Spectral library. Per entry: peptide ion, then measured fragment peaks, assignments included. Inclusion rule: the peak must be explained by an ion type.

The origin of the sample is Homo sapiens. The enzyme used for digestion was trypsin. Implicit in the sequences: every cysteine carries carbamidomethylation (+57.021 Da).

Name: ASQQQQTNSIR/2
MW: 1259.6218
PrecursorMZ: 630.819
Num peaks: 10
375.2317 16 y3
415.2109 22 y7-NH3^2
472.2464 17 y4-NH3
479.2307 15 y8-NH3^2
590.3220 39 y5
718.3798 100 y6
846.4528 41 y7
956.4852 18 y8-H2O
974.4996 62 y8
1084.5342 54 y9-H2O
P(correct): 99%

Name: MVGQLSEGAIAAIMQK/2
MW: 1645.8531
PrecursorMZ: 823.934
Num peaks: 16
299.1702 15 int(GQL)
406.2097 55 y3
416.1931 35 b4
512.2534 15 b5-NH3
529.2791 37 b5
590.3306 24 y5
598.3056 15 b6-H2O
661.3694 34 y6
699.8696 19 y14-H2O^2
745.3550 28 b7
774.4586 19 y7
902.5188 72 y9
1031.5488 44 y10
1039.5331 14 b11-H2O
1118.5868 100 y11
1231.6724 43 y12
P(correct): 99%